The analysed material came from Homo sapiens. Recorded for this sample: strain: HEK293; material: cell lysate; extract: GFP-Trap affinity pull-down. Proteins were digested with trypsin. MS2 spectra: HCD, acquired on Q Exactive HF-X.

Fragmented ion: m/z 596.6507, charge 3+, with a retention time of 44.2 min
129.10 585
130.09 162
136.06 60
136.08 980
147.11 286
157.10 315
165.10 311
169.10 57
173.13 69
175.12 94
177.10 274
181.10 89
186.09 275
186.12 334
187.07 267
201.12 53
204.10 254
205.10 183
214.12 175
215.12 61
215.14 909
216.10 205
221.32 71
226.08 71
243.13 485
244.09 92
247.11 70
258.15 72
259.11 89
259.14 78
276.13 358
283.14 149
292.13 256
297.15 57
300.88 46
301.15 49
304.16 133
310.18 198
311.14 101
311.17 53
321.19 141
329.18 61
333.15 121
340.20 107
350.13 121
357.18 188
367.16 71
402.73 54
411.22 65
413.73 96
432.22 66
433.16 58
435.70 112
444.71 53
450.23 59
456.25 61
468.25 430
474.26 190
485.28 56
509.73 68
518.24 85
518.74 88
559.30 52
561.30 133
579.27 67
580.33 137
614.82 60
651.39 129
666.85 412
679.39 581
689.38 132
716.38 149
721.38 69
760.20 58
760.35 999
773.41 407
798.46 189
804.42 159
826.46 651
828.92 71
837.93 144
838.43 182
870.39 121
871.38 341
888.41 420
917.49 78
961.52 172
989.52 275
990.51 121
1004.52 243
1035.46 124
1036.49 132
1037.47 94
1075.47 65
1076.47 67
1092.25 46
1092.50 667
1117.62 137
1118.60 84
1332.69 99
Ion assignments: 129.10 y1-H2O, 130.09 y1-NH3, 147.11 y1, 215.14 a2, 243.13 b2, 283.14 internal-NVS-H2O, 301.15 internal-NVS, 329.18 a3, 357.18 b3, 456.25 b4, 474.26 y4, 559.30 y10²⁺, 561.30 y5, 614.82 y11-NH3²⁺, 666.85 y12²⁺, 689.38 y6, 716.38 y13²⁺, 773.41 y14²⁺, 804.42 y7, 828.92 y15-H2O²⁺, 837.93 y15²⁺, 917.49 y8, 1004.52 y9, 1117.62 y10, 1332.69 y12
Proposed sequence: LENVSQLSLDKSPTEK (prob. 0.99)
Modified residues: none; Molecular formula: C76H130N20O29; Theoretical neutral mass: 1786.9313 Da; Intensity explained: 29%; Protein: Poly(ADP-ribose) glycohydrolase (PARG, Q86W56); Position in protein: 126-141; Species: Homo sapiens; Order taken from the database: S5-Q6, P13-E15